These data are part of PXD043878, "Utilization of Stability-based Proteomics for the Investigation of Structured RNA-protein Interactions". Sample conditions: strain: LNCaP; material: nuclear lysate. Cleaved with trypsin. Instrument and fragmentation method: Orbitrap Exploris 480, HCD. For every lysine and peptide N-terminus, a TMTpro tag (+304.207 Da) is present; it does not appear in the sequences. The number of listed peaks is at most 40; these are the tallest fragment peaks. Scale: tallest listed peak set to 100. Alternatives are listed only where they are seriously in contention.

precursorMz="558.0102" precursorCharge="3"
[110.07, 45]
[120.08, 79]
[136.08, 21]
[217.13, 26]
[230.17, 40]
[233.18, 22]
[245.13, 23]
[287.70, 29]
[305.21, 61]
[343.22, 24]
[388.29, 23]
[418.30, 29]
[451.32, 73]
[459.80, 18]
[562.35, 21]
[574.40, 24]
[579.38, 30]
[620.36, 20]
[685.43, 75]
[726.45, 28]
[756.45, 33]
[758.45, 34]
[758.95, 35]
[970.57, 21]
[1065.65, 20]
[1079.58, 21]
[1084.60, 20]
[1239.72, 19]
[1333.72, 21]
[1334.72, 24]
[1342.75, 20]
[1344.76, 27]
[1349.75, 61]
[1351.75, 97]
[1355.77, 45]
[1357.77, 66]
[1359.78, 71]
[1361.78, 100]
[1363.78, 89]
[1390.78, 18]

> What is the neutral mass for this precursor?
With 1.00728 as the proton mass, (m/z − 1.00728) × 3 = 1671.009 Da.

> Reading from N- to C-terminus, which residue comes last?
It is lysine (K).

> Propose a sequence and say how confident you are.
{"LRQPFFQK": "confident"}

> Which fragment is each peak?
y1 451.32, y2 579.38, y3 726.45, y5 970.57, b1 418.30, b2 574.40, b2^2 287.70, y2-NH3 562.35, b3-NH3 685.43, b3-NH3^2 343.22, immonium F 120.08, tag ion 305.21

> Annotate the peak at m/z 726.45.
The ion y3 accounts for m/z 726.45: the last 3 residues (FQK), charge 1+.

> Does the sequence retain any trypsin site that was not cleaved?
Count: 1. Location: after R2.

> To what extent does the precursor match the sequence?
The calculated value is m/z 558.0112, and the resulting error is -1.8 ppm.